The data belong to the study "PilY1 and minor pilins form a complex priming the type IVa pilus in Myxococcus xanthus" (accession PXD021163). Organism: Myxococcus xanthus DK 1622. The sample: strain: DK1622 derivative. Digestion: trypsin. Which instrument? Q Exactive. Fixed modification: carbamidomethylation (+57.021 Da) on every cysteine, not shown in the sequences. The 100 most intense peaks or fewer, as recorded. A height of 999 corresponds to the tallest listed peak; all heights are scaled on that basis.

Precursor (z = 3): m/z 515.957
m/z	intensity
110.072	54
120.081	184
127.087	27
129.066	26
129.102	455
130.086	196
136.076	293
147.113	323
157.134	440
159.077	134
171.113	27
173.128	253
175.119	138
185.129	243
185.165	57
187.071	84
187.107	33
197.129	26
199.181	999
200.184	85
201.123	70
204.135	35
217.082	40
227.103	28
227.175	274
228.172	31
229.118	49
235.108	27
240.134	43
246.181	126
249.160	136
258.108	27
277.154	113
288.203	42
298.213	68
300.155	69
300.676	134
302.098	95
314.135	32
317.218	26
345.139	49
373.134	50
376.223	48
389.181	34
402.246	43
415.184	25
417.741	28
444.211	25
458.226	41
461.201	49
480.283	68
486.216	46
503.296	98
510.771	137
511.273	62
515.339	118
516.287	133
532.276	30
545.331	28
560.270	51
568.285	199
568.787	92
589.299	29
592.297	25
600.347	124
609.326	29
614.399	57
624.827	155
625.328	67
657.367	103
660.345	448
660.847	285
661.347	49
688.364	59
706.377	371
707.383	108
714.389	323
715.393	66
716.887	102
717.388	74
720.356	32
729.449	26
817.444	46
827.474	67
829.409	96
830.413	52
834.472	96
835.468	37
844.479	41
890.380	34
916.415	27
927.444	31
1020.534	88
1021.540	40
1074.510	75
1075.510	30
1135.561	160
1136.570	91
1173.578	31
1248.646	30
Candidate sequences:
1) IIALDGEKPESFVK (prob. 0.99)
Mods: none
Chemical formula: C71H116N16O22
Bond coverage: 12 of 13
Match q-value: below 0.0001
Source protein: Peptidase, M50A (S2P protease) subfamily (MXAN_2557, Q1D997)
Location: 344-357
Precursor neutral mass: 1544.849 Da
Assignments: immonium F 120.081, y1-18 129.102, y1-17 130.086, y1 147.113, int(IA-28) 157.134, int(GE-28) 159.077, int(IA) 185.129, int(GE) 187.071, y3^2 197.129, a2 199.181, a2 iso1 200.184, int(LD-28) 201.123, int(ES) 217.082, int(PE) 227.103, b2 227.175, y2-18 228.172, int(LD) 229.118, int(SF) 235.108, y2 246.181, b3 298.213, int(ALD) 300.155, int(DGE) 302.098, int(PES) 314.135, y3-17 376.223, int(LDGE) 415.184, y7^2 417.741, int(PESF) 461.201, y4 480.283, y9^2 510.771, y9^2 iso1 511.273, int(PESFV) 560.270, y10^2 568.285, y10^2 iso1 568.787, y5-17 592.297, y5 609.326, y11^2 624.827, y11^2 iso1 625.328, y12^2 660.345, y12^2 iso1 660.847, y12^2 iso2 661.347, y6-18 688.364, y6 706.377, y6 iso1 707.383, y13^2 716.887, y13^2 iso1 717.388, y7-17 817.444, y7 834.472, y7 iso1 835.468, y9 1020.534, y9 iso1 1021.540, y10 1135.561, y10 iso1 1136.570, y11 1248.646
Probable co-eluting peptide: LYVSEQLGGPSQLR [z=3] - y1 175.119, b2 277.154, y2 288.203, y4 503.296, y5 600.347, y6 657.367, y7 714.389, b6 720.356, y8 827.474